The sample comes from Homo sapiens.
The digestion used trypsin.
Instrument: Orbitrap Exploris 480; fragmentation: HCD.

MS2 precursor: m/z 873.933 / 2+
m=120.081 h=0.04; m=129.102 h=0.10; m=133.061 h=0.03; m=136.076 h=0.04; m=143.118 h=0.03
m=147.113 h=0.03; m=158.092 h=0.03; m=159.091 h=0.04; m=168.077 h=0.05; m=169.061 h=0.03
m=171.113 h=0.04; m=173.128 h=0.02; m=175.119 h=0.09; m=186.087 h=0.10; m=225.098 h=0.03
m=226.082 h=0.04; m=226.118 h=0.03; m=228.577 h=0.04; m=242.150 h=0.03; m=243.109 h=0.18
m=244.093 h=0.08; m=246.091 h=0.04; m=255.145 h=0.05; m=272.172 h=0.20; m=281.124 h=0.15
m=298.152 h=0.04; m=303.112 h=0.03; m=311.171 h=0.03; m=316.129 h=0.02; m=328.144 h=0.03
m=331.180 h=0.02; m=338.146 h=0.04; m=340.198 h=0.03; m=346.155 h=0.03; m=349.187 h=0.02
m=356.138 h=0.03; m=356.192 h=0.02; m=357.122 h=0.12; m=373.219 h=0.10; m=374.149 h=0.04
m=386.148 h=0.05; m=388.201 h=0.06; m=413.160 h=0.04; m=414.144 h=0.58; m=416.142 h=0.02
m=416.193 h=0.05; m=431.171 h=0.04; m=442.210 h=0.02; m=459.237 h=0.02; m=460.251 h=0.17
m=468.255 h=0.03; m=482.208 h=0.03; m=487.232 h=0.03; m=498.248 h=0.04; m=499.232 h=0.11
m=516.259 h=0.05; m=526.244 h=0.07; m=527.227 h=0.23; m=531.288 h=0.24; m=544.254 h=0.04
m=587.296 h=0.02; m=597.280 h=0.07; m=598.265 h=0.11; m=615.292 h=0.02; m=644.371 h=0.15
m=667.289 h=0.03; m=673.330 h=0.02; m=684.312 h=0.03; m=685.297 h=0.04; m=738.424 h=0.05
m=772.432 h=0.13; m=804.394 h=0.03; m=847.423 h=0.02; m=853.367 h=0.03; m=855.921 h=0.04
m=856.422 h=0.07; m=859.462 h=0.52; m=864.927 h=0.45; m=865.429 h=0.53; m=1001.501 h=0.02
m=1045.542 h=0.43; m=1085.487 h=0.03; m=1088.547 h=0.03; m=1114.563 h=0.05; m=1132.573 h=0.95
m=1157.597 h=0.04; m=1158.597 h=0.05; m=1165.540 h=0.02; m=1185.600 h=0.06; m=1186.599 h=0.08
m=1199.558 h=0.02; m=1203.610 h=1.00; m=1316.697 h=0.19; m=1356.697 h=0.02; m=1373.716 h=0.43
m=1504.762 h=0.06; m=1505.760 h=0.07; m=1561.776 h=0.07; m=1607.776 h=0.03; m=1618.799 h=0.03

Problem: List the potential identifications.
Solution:
1. QGGMGLASWSQLASTPR: high, 99%

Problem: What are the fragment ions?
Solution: 175.12: y1 | 272.17: y2 | 373.22: y3 | 460.25: y4 | 531.29: y5 | 644.37: y6 | 772.43: y7 | 859.46: y8 | 1045.54: y9 | 1132.57: y10 | 1203.61: y11 | 1316.70: y12 | 1373.72: y13 | 1504.76: y14 | 1561.78: y15 | 1618.80: y16 | 186.09: b2 | 243.11: b3 | 374.15: b4 | 431.17: b5 | 544.25: b6 | 615.29: b7 | 255.15: y2-17 | 356.19: y3-17 | 1114.56: y10-18 | 1185.60: y11-18 | 1356.70: y13-17 | 168.08: b2-18 | 169.06: b2-17 | 225.10: b3-18 | 226.08: b3-17 | 356.14: b4-18 | 357.12: b4-17 | 413.16: b5-18 | 414.14: b5-17 | 526.24: b6-18 | 527.23: b6-17 | 597.28: b7-18 | 598.27: b7-17 | 684.31: b8-18 | 685.30: b8-17 | 1085.49: b11-18 | 1199.56: b12-17 | 158.09: a2 | 346.16: a4 | 516.26: a6 | 587.30: a7 | 864.93: precursor-18^2+ | 143.12: int. GL-28 | 171.11: int. GL | 242.15: int. QL | 246.09: int. GGM | 303.11: int. GGMG | 159.09: imm(W) | 865.43: precursor-18^2+ M+1 | 1186.60: y11-18 M+1 | 1505.76: y14 M+1

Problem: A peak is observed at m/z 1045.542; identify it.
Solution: What appears at m/z 1045.542 is y9, namely the last 9 residues (WSQLASTPR), charge 1+.

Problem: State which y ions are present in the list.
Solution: y1, y2, y3, y4, y5, y6, y7, y8, y9, y10, y11, y12, y13, y14, y15 and y16.

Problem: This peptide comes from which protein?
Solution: Centrosomal protein of 68 kDa (CEP68, Q76N32), residues 386 to 402.